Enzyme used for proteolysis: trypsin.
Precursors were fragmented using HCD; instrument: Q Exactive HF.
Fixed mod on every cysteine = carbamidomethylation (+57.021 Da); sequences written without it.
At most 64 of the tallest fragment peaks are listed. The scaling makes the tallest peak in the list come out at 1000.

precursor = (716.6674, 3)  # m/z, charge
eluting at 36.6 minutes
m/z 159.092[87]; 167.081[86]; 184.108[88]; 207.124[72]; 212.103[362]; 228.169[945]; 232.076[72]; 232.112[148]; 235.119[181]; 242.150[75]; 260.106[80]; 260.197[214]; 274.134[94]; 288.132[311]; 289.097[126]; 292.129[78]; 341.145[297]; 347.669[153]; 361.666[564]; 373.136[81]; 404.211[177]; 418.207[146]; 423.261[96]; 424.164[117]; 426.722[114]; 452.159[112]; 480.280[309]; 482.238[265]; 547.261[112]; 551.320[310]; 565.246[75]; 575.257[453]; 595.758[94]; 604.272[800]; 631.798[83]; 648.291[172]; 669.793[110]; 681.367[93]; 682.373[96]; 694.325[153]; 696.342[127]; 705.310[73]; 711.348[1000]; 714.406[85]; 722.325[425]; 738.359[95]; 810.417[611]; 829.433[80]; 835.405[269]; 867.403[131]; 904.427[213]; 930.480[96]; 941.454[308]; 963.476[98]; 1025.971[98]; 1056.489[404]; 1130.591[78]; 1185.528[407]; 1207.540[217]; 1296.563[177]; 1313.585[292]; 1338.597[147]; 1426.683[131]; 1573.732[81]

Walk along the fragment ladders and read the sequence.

Charge 3+ and m/z 716.6674 put the neutral mass of the precursor at 2146.980 Da.

Reading the y ions from the C-terminus, with water plus a proton (19.018) as the start:
y2 260.197: +241.179 = possibly K + L/I (order not shown)
y3 423.261: +163.064 = Y
y4 480.280: +57.019 = G
y5 551.320: +71.040 = A
y6 711.348: +160.028 = C(+57.02)
y7 810.417: +99.069 = V
y8 941.454: +131.037 = M
y9 1056.489: +115.035 = D
y10 1185.528: +129.039 = E
y11 1313.585: +128.057 = Q
y13 1573.732: +260.147 = possibly F + L/I (order not shown)
Delta mass, final y ion to intact peptide (MH+): 574.26 = an open gap

b fragments, read from the N-terminus, starting with one proton (1.007):
b2 212.103: +211.096 = possibly N + P (order not shown)
b3 341.145: +129.042 = E
b5 575.257: +234.112 = possibly A + Y, or F + S, or H + P (order not shown)
b6 722.325: +147.068 = F
b7 835.405: +113.080 = L/I
b8 963.476: +128.071 = Q
b10 1207.540: +244.064 = possibly D + E (order not shown)

Putting the steps together: [211.096 Da]E[234.112 Da]FLQEDMVCAGY[241.179 Da]. This is not a full sequence. Mass does not tell L from I, so L stands for either.

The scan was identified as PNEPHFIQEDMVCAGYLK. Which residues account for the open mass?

PN weighs 211.096, for the gap of 211.096.
PH weighs 234.112, for the gap of 234.112.
LK weighs 241.179, for the gap of 241.179.
Peptide mass: 2146.982 Da (calculated).

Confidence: 99%
Annotation: 184.11: a2, 207.12: internal PH-CO, 212.10: b2, 232.08: internal CA, 232.11: internal VC-CO, 235.12: internal PH, 242.15: internal IQ, 260.11: internal VC, 260.20: y2, 288.13: b5++, 289.10: internal CAG, 292.13: internal AGY, 341.15: b3, 347.67: y6-NH3++, 361.67: b6++, 373.14: internal QED, 418.21: b7++, 423.26: y3, 452.16: internal CAGY, 480.28: y4, 482.24: b8++, 547.26: a5, 551.32: y5, 575.26: b5, 595.76: b10-NH3++, 604.27: b10++, 648.29: y11-H2O++, 669.79: b11++, 694.33: y6-NH3, 711.35: y6, 722.33: b6, 810.42: y7, 835.41: b7, 904.43: y15++, 941.45: y8, 963.48: b8, 1025.97: y17++, 1056.49: y9, 1185.53: y10, 1207.54: b10, 1296.56: y11-NH3, 1313.59: y11, 1573.73: y13